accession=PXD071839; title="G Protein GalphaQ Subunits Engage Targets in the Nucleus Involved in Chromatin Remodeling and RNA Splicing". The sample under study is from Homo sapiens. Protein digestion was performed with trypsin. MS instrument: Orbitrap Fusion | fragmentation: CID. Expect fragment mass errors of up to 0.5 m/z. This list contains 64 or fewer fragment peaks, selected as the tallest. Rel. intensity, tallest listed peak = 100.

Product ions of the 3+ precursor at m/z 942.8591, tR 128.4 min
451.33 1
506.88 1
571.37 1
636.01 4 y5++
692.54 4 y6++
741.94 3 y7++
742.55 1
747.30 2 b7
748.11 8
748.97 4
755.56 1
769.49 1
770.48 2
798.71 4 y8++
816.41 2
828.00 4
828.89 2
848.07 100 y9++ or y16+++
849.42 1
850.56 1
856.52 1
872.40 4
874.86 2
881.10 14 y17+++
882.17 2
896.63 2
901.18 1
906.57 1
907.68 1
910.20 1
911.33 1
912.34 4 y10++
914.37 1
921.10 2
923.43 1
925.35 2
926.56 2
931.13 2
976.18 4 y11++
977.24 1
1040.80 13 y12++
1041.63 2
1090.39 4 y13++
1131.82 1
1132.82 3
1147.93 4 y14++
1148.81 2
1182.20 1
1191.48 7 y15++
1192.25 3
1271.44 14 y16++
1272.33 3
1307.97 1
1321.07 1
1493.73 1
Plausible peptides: {"SVVC(+57.02)SDVEQQVIVIEEEK(+304.21)K(+304.21)": "high"}
Mods: carbamidomethylation on C4, a TMTpro tag on K18 and a TMTpro tag on K19 | Monoisotopic mass: 2825.5342 Da | Mass error: +7.5 ppm | Explained intensity: 70% | Cleavages seen: 12 of 18 | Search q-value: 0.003 | From protein: Probable ATP-dependent RNA helicase DDX46 (DDX46, Q7L014) | Location: 587-605 | Species: Homo sapiens | Observed mass: 2825.555 Da | Residues whose order the peaks leave open: S1-V2, Q10-V11, E15-K19